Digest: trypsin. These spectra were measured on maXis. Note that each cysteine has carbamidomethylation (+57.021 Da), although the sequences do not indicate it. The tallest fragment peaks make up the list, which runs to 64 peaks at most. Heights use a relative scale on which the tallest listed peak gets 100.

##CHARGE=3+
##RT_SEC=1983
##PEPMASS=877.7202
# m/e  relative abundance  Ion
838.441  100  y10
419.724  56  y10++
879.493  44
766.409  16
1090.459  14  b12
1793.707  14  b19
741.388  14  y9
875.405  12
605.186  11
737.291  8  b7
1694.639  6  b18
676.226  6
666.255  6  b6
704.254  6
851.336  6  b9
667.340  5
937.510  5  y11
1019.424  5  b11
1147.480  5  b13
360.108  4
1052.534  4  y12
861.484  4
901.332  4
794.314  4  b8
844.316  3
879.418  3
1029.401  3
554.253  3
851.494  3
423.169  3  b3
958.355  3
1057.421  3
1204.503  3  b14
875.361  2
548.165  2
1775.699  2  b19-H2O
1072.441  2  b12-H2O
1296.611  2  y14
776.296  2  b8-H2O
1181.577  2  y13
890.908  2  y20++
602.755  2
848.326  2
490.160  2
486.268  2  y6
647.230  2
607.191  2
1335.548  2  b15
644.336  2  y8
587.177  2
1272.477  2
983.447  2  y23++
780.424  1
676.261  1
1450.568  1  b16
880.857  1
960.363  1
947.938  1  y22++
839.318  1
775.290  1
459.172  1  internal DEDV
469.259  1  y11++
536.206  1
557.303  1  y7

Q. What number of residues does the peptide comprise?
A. Residues: 29.

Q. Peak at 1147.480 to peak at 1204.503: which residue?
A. A difference of 57.023 is observed; it matches glycine (G), residue mass 57.021.

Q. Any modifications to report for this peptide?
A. No.

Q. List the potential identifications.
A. MYQGGEAGGPAAGGMDEDVPPSAGGAGPK
Confidence: very high, 99%
Competing matches: nothing close